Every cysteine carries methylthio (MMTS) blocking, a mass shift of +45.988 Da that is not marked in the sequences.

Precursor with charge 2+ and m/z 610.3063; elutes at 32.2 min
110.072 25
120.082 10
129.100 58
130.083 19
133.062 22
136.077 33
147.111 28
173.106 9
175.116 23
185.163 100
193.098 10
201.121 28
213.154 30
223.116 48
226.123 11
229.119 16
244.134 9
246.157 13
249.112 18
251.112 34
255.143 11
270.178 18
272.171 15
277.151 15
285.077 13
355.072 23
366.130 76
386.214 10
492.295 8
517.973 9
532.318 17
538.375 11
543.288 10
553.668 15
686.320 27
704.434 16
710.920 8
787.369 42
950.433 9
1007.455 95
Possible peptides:
1. VIGYTGNENPR (confidence 0.99)
PTMs: none
Chemical formula: C52H82N16O18
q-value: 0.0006
Neutral mass: 1218.598 Da
Order not fixed by the main ion series: V1-I2, G6-E8
Fragment ions:
110.072 25 none
120.082 10 none
129.100 58 none
130.083 19 none
133.062 22 none
136.077 33 Imm-Y
147.111 28 none
173.106 9 none
175.116 23 y(1)
185.163 100 a(2)
193.098 10 none
201.121 28 none
213.154 30 none
223.116 48 none
226.123 11 none
229.119 16 none
244.134 9 none
246.157 13 none
249.112 18 none
251.112 34 none
255.143 11 y(2)-NH3
270.178 18 b(3)
272.171 15 y(2)
277.151 15 none
285.077 13 none
355.072 23 none
366.130 76 none
386.214 10 y(3)
492.295 8 none
517.973 9 none
532.318 17 none
538.375 11 none
543.288 10 none
553.668 15 none
686.320 27 y(6)
704.434 16 none
710.920 8 none
787.369 42 y(7)
950.433 9 y(8)
1007.455 95 y(9)

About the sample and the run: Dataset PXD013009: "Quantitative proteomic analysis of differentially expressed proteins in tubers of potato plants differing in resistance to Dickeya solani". The sample was obtained from Solanum tuberosum. Proteolysis: trypsin. The instrument was Q Exactive.